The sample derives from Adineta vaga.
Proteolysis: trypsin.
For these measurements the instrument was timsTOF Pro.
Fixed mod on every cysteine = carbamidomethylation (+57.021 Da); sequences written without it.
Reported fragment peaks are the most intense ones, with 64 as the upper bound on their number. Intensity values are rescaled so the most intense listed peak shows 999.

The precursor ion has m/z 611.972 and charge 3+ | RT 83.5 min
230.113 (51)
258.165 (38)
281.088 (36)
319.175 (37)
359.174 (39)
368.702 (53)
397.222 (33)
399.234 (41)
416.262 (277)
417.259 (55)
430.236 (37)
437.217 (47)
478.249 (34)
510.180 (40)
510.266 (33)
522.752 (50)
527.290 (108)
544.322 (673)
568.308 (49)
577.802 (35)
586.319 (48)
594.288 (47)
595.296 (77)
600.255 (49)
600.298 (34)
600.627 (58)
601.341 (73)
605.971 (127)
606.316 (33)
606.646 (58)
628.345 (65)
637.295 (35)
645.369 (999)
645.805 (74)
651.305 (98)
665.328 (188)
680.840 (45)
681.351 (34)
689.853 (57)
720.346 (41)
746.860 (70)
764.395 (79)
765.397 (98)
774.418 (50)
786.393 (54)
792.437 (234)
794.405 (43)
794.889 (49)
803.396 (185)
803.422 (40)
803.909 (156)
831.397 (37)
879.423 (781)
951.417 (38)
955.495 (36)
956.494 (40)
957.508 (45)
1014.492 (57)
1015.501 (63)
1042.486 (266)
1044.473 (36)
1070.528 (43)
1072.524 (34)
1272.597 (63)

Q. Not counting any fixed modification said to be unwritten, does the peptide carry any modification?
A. Negative.

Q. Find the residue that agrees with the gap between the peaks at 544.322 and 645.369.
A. Peak-to-peak difference 101.047; matches threonine (T), residue mass 101.048.

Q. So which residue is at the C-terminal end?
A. Arginine (R)

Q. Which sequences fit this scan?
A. {"DIIDHAVDYFTQLQR": 0.90}

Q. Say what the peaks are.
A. internal TQ 230.113 | y3-NH3 399.234 | y3 416.262 | internal IDHA 437.217 | y7 2+ 478.249 | y4-NH3 527.290 | y4 544.322 | b5 594.288 | prec-H2O 3+ 605.971 | y5-NH3 628.345 | y5 645.369 | b11 2+ 645.805 | b6 665.328 | y11-NH3 2+ 680.840 | y12 2+ 746.860 | b7 764.395 | y6 792.437 | y13-H2O 2+ 794.405 | y13-NH3 2+ 794.889 | b8 879.423 | y7 955.495 | y7 isotope 956.494 | a9 1014.492 | a9 isotope 1015.501 | b9 1042.486 | y8 1070.528 | b11-H2O 1272.597

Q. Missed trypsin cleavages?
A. There are none.